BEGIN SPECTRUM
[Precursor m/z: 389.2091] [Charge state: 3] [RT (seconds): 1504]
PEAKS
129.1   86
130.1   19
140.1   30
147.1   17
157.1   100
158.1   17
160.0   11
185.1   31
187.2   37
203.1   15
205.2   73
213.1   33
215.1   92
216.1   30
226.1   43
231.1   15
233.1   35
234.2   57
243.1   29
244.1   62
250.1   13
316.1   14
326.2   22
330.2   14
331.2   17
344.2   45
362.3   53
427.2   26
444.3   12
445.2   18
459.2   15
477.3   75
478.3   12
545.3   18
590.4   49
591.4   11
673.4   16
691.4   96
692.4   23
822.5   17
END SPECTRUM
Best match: IETMTIDKSK
Estimated probability: 0.99
Modifications: none; Monoisotopic mass: 1164.6060 Da; Precursor mass error: -0.5 ppm; Explained intensity: 52%; Order not fixed by the main ion series: I1-E2
Fragment assignments: 691.4 is y6, 215.1 is a2, 129.1 is y1-H2O, 477.3 is y4, 234.2 is y2, 362.3 is y3, 590.4 is y5, 344.2 is b3, 243.1 is b2, 692.4 is y6 isotope, 326.2 is b3-H2O, 147.1 is y1, 822.5 is y7, 673.4 is y6-H2O, 459.2 is y4-H2O, 316.1 is a3, 478.3 is y4 isotope, 591.4 is y5 isotope

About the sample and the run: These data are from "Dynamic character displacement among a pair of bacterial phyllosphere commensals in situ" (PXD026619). Species listed for the study: Rhizobium sp. Leaf68 and Sphingomonas sp. Leaf257. Digestion was done with trypsin. Measured on Orbitrap Fusion (HCD). Expect fragment mass errors of up to 0.5 m/z.